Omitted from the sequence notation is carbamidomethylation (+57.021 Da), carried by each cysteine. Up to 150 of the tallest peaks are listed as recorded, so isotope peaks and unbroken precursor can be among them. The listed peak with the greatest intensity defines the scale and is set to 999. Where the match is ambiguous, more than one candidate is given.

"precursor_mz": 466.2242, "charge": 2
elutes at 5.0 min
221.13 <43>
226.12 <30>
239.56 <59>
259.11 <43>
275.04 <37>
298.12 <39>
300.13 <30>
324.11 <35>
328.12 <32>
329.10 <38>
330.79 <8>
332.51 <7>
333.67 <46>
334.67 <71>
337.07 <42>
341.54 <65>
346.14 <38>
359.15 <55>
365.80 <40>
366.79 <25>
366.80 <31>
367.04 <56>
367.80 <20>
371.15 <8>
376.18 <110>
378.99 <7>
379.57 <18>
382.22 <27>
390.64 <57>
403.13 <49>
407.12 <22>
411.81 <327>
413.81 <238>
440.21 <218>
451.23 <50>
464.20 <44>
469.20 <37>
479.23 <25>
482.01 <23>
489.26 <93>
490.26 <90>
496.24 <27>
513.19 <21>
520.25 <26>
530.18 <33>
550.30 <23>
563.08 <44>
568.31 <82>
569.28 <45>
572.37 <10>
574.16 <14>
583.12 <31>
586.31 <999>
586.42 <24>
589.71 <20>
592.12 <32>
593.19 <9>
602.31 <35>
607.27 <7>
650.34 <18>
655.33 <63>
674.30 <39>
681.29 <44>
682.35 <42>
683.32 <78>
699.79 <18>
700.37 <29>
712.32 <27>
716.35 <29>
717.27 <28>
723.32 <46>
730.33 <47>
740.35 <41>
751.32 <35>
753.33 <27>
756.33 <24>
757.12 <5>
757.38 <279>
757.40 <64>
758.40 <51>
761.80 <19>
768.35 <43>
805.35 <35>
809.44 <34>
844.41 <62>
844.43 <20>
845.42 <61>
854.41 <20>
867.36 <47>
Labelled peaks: 328.12 = b4-H2O | 329.10 = b4-NH3 | 346.14 = b4 | 359.15 = y3-NH3 | 376.18 = y3 | 440.21 = int. PLND | 489.26 = y4 | 568.31 = y5-H2O | 569.28 = y5-NH3 | 586.31 = y5 | 682.35 = y6-H2O | 683.32 = y6-NH3 | 700.37 = y6 | 740.35 = y7-NH3 | 757.38 = y7 | 844.41 = y8 | 845.42 = y8+i
Candidate sequences:
1. SSGNPLNDK	0.99
Calculated monoisotopic mass: 930.4407 Da; Intensity explained: 44%; Cleavages seen: 6 of 8; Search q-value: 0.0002; Protein: Basigin (BSG, A0AAA9SSZ2); Position in protein: 300-308; Organism: Bos taurus; Neutral mass: 930.434 Da; Residues whose order the peaks leave open: N7-K9

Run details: The specimen is from Bos taurus. Enzymatic digestion was performed using trypsin. The data come from timsTOF.